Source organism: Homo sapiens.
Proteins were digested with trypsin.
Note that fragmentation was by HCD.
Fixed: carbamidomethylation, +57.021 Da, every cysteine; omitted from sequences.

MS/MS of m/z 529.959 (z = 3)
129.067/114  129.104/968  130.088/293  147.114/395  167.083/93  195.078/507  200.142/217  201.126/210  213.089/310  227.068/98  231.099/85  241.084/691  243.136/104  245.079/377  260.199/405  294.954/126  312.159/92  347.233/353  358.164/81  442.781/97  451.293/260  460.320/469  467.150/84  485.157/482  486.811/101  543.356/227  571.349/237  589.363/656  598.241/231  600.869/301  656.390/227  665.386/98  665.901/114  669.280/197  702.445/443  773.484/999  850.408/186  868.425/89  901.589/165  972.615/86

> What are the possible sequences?
EEEDLAKAIELSLK, almost certain

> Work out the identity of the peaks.
y7 773.484 | y1-H2O 129.104 | b2-H2O 241.084 | y5 589.363 | b4-H2O 485.157 | y4 460.320 | y6 702.445 | y2 260.199 | y1 147.114 | int. ED 245.079 | y3 347.233 | y11^2 600.869 | y1-NH3 130.088 | y8^2 451.293 | y5-H2O 571.349 | b5-H2O 598.241 | y10^2 543.356 | y12-H2O^2 656.390 | int. AK 200.142 | int. LS 201.126 | b6-H2O 669.280 | y8 901.589 | int. IE 243.136 | y9^2 486.811 | int. ED-H2O 227.068 | y12^2 665.386 | y8-NH3^2 442.781 | b8-H2O 868.425 | y9 972.615 | a2 231.099 | int. EDL 358.164

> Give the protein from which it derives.
Signal transducing adapter molecule 1 (STAM, Q92783), residues 172 to 185.

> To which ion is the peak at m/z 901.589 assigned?
The peak at m/z 901.589 is the ion y8, which here means the last 8 residues (KAIELSLK), charge 1+.